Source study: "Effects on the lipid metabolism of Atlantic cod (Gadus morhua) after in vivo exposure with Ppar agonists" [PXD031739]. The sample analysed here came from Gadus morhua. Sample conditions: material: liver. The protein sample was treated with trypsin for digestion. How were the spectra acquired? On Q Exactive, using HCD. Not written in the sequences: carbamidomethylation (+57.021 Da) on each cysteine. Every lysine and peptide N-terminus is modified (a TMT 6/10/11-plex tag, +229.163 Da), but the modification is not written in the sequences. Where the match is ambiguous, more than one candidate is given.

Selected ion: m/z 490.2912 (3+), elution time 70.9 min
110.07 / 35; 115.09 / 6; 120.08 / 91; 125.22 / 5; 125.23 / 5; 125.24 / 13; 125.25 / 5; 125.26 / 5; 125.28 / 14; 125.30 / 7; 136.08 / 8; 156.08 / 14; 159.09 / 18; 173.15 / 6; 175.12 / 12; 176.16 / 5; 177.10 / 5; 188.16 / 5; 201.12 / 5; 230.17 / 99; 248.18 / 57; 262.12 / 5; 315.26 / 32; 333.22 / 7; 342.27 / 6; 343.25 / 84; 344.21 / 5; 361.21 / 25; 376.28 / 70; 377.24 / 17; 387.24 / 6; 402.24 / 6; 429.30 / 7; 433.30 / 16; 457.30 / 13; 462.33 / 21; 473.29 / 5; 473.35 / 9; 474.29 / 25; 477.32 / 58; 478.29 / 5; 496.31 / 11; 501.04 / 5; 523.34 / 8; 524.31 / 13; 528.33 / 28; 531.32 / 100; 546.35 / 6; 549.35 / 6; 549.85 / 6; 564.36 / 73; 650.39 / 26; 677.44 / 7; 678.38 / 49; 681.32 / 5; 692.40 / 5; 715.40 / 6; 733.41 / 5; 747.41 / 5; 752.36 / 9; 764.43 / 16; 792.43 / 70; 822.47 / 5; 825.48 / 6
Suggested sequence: MLGFNLSTK
Match probability: 99%
Not ruled out: n/a
Modifications: only the fixed ones; Calculated monoisotopic mass: 1467.8525 Da; Mass error: -0.5 ppm; Intensity explained: 56%; Cleavages seen: 8 of 8; From protein: Succinate--CoA ligase [GDP-forming] subunit beta, mitochondrial (SUCLG2, A0A8C5FT62); Location: 154-162; Taxon: Gadus morhua; Measured neutral mass: 1467.852 Da; Order not fixed by the main ion series: none
Fragment ions: 531.32 [b3+] | 230.17 [cleaved tag] | 120.08 [imm F] | 564.36 [y3+] | 376.28 [y1+] | 792.43 [b5+] | 477.32 [y2+] | 678.38 [b4+] | 650.39 [a4+] | 361.21 [b1+] | 474.29 [b2+] | 764.43 [a5+] | 677.44 [y4+] | 333.22 [a1+] | 546.35 [y3-H2O+] | 387.24 [y5-H2O++] | 262.12 [internal FN] | 201.12 [internal LS]